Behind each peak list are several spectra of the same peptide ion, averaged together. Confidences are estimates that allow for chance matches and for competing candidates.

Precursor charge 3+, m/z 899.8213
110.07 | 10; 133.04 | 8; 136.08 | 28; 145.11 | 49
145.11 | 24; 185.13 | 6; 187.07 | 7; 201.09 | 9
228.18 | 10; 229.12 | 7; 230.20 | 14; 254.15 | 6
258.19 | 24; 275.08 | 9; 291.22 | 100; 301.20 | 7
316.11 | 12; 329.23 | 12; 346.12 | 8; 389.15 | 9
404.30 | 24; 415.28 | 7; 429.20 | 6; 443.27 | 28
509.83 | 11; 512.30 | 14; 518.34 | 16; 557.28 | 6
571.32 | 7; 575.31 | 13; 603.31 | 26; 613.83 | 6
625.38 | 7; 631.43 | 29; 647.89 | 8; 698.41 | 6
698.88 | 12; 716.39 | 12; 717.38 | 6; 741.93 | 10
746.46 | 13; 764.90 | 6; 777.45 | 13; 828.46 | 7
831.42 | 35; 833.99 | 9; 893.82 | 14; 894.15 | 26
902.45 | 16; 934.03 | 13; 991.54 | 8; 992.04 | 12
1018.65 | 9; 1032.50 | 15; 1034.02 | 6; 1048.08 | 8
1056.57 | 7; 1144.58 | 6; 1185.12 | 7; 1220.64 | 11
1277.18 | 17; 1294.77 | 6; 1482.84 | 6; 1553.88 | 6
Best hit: [iTRAQ4plex]-LANC[Carbamidomethyl]LDAEIASTFEK[iTRAQ4plex]DLNIK[iTRAQ4plex], 0.99
Formula: C110[13C]9H197N28[15N]3O37S | Theoretical neutral mass: 2696.4420 Da
Identified fragments:
291.22 → y1
145.11 → whole tag
831.42 → b6
631.43 → y4
443.27 → b3
603.31 → b4
894.15 → precursor-NH3+++
404.30 → y2
258.19 → b1
518.34 → y3
902.45 → b7
230.20 → a1
893.82 → precursor-H2O+++
746.46 → y5
934.03 → y14++
777.45 → y11++
575.31 → a4
992.04 → y15++ iso1
716.39 → b5
329.23 → b2
316.11 → int DAE
1220.64 → y19++
509.83 → y6++
741.93 → y10++
275.08 → int NC[Carbamidomethyl]
1018.65 → y6
833.99 → y12++
201.09 → int AE
389.15 → int C[Carbamidomethyl]LD
991.54 → y15++
1048.08 → y16++
133.04 → imm. C(cam)
647.89 → y8++
346.12 → int ANC[Carbamidomethyl]
187.07 → int DA
1185.12 → y18++
229.12 → int LD
415.28 → a3
1482.84 → y10
698.41 → y9++
1034.02 → b16++
1553.88 → y11
1294.77 → y8
429.20 → int LDAE
717.38 → b5 iso1
1144.58 → b9
185.13 → int IA

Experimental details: The specimen is from Plasmodium falciparum. The peptide ions were fragmented by HCD.